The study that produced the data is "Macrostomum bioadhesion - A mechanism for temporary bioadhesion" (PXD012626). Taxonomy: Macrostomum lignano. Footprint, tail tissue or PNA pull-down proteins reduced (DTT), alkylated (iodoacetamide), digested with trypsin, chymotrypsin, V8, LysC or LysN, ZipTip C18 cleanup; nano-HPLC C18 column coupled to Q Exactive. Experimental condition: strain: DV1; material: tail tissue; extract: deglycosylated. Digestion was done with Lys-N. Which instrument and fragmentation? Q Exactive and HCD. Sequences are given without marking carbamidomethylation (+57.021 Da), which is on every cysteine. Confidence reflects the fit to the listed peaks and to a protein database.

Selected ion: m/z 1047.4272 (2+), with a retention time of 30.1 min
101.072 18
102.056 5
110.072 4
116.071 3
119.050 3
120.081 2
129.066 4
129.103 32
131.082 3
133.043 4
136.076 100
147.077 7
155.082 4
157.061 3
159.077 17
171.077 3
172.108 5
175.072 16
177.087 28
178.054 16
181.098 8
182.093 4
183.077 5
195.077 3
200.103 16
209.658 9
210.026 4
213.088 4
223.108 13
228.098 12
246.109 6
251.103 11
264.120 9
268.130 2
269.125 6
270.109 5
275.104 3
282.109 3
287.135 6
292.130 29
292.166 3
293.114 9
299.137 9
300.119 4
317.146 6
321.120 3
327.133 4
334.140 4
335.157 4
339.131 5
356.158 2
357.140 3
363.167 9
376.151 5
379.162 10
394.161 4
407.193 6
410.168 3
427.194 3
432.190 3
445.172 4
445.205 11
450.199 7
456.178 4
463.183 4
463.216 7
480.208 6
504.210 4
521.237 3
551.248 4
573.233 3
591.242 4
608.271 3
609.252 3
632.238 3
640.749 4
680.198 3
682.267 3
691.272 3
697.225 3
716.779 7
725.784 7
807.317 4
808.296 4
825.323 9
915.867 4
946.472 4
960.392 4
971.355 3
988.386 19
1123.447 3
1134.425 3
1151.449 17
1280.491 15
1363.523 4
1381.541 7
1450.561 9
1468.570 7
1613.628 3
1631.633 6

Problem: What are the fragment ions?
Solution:
| m/z | ion |
|---|---|
| 177.087 | y2 +SA |
| 264.120 | y3 +S |
| 335.157 | y4 +A |
| 463.216 | y5 +Q |
| 292.166 | b2 +KY |
| 407.193 | b3 +D |
| 521.237 | b4 +N |
| 608.271 | b5 +S |
| 825.323 | b7 +GC |
| 988.386 | b8 +Y |
| 1151.449 | b9 +Y |
| 1280.491 | b10 +E |
| 640.749 | b10++ |
| 1381.541 | b11 +T |
| 691.272 | b11++ |
| 1468.570 | b12 +S |
| 1631.633 | b13 +Y |
| 915.867 | b15++ +QA |
| 159.077 | y2-H2O |
| 246.109 | y3-H2O |
| 317.146 | y4-H2O |
| 445.205 | y5-H2O |
| 609.252 | y6-NH3 |
| 504.210 | b4-NH3 |
| 591.242 | b5-NH3 |
| 807.317 | b7-H2O |
| 808.296 | b7-NH3 |
| 971.355 | b8-NH3 |
| 1134.425 | b9-NH3 |
| 632.238 | b10-NH3++ |
| 1363.523 | b11-H2O |
| 682.267 | b11-H2O++ |
| 1450.561 | b12-H2O |
| 725.784 | b12-H2O++ |
| 1613.628 | b13-H2O |
| 960.392 | a8 |
| 1123.447 | a9 |
| 147.077 | internal SS-CO |
| 157.061 | internal SS-H2O |
| 172.108 | internal QA-CO |
| 175.072 | internal SS |
| 200.103 | internal QA |
| 223.108 | internal SY-CO |
| 251.103 | internal SY |
| 269.125 | internal QAS-H2O |
| 275.104 | internal YE-H2O |
| 287.135 | internal QAS |
| 292.130 | internal YQ |
| 293.114 | internal YE |
| 327.133 | internal YY |
| 363.167 | internal YQA |
| 376.151 | internal YET-H2O |
| 379.162 | internal SYQ |
| 394.161 | internal YET |
| 450.199 | internal SYQA |
| 456.178 | internal YYE |
| 480.208 | internal TSYQ |
| 101.072 | imm Q |
| 102.056 | imm E |
| 133.043 | imm C(cam) |
| 136.076 | imm Y |

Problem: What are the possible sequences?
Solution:
  KYDNSGCYYETSYQASSA (99%)

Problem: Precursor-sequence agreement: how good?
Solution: m/z calculated: 1047.4233. Resulting error: +3.7 ppm.

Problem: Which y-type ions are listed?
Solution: y2, y3, y4 and y5.

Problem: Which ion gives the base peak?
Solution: At m/z 136.076: imm Y, corresponding to the immonium ion of tyrosine.